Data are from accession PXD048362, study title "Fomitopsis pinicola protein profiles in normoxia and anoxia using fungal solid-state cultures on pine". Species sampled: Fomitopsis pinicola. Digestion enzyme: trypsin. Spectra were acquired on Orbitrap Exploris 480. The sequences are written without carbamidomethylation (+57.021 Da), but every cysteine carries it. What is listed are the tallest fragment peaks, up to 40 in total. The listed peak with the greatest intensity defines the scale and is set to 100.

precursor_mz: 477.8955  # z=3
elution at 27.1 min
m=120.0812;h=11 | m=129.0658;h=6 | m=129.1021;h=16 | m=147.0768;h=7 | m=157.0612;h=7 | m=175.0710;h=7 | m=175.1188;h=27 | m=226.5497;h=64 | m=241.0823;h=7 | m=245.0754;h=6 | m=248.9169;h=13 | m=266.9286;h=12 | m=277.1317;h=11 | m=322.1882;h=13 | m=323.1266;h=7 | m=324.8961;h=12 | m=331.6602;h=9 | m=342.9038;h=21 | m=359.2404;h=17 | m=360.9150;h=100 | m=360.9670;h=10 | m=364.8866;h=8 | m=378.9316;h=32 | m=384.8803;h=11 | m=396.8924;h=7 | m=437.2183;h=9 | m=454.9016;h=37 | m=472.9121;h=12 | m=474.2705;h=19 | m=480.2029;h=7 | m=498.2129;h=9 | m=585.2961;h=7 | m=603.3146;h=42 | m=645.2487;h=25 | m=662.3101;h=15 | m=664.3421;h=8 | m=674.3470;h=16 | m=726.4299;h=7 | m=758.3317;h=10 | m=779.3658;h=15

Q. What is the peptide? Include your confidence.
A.
* LHCSM[Oxidation]LAEDAIR	very strong

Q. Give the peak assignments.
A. 603.3146 -> y5, 175.1188 -> y1, 645.2487 -> b5, 474.2705 -> y4, 359.2404 -> y3, 674.3470 -> y6, 758.3317 -> b6, 498.2129 -> b4, 585.2961 -> y5-H2O, 323.1266 -> b5(2+), 480.2029 -> b4-H2O

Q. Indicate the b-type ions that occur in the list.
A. b4, b5 and b6.

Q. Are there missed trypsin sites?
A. No missed sites.